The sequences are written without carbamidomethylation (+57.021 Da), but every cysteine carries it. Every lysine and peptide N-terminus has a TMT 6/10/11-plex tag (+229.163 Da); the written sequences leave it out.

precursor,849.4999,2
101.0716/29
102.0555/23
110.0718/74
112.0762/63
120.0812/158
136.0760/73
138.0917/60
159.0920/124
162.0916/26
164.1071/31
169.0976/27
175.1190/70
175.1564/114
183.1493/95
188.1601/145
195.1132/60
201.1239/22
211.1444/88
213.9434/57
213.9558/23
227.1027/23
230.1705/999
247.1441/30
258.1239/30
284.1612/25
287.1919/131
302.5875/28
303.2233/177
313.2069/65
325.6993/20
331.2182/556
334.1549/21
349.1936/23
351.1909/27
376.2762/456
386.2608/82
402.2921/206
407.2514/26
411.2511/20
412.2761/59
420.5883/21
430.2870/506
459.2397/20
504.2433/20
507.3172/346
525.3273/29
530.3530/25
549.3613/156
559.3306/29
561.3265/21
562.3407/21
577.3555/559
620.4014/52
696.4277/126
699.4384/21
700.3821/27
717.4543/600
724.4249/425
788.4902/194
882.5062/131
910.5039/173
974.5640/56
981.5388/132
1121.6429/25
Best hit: TVFFWAPIMK
How sure: firm
Formula: C79[13C]8H130N14[15N]2O16S
Theoretical neutral mass: 1696.9781 Da
Error: +4.2 ppm
Bonds covered: 9 of 9
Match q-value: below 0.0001
Source protein: Mitochondrial pyruvate carrier 2 (Mpc2, Q9D023)
Fragment ions:
- 120.0812: imm(F)
- 159.0920: imm(W)
- 169.0976: int AP
- 183.1493: int PI-CO
- 211.1444: int PI
- 230.1705: tag ion
- 247.1441: int VF
- 258.1239: int WA
- 303.2233: a1
- 331.2182: b1
- 334.1549: int FW
- 376.2762: y1
- 402.2921: a2
- 412.2761: b2-H2O
- 430.2870: b2
- 507.3172: y2
- 549.3613: a3
- 561.3265: y7^2
- 577.3555: b3
- 620.4014: y3
- 696.4277: a4
- 717.4543: y4
- 724.4249: b4
- 788.4902: y5
- 882.5062: a5
- 910.5039: b5
- 974.5640: y6
- 981.5388: b6
- 1121.6429: y7

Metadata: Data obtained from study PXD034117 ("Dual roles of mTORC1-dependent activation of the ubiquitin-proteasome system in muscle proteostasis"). Source organism: Mus musculus. Sample conditions: material: skeletal muscle. Protease: trypsin. The experiment used Q Exactive HF as its mass spectrometer.